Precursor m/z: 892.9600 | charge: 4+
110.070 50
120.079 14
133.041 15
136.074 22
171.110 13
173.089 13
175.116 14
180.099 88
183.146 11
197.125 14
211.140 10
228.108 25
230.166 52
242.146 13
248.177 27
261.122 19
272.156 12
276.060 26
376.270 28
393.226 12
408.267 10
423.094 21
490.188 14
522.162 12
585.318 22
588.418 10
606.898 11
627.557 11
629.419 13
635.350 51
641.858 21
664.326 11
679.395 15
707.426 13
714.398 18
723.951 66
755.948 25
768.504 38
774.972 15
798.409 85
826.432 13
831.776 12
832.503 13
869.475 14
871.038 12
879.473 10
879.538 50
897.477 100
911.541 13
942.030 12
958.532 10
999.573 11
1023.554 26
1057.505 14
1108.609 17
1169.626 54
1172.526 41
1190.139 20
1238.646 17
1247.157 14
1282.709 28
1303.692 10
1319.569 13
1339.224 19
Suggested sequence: (tmt)-YIEYVC(cam)DM(ox)VAEEPITPHSK(tmt)PM(ox)LVK(tmt) (0.99)
Formula: C152[13C]12H261N32[15N]3O46S3
Calculated monoisotopic mass: 3567.8636 Da
Mass error: -14.7 ppm
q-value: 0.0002
From protein: Cyclin-G-associated kinase (Gak, Q99KY4)
Protein positions: 553-576
Taxon: Mus musculus
Assignments: 376.270 = y1, 588.418 = y3, 832.503 = y5, 707.426 = y8^2, 755.948 = y9^2, 911.541 = y12^2, 393.226 = b1, 635.350 = b3, 798.409 = b4, 897.477 = b5, 1057.505 = b6, 1172.526 = b7, 1319.569 = b8, 768.504 = y5-CH4SO, 723.951 = y9-CH4SO^2, 879.538 = y12-CH4SO^2, 1190.139 = y17-H2O^2, 879.473 = b5-H2O, 423.094 = int C(cam)DM(ox), 522.162 = int VC(cam)DM(ox), 679.395 = int PHSK(tmt), 110.070 = Imm-H, 133.041 = Imm-C(cam), 136.074 = Imm-Y, 230.166 = cleaved tag

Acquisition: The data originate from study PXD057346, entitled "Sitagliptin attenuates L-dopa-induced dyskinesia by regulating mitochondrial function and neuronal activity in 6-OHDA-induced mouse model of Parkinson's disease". Material from Mus musculus was analysed. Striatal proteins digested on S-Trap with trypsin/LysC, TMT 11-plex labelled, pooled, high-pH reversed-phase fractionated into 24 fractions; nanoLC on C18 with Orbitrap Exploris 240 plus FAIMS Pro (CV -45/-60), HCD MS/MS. Experimental condition: run type: fraction series; material: striatum; mixed conditions: vehicle + L-dopa and sitagliptin + L-dopa; fraction: fraction 03. Protein digestion was performed with trypsin. Acquired on Orbitrap Exploris 240 with HCD.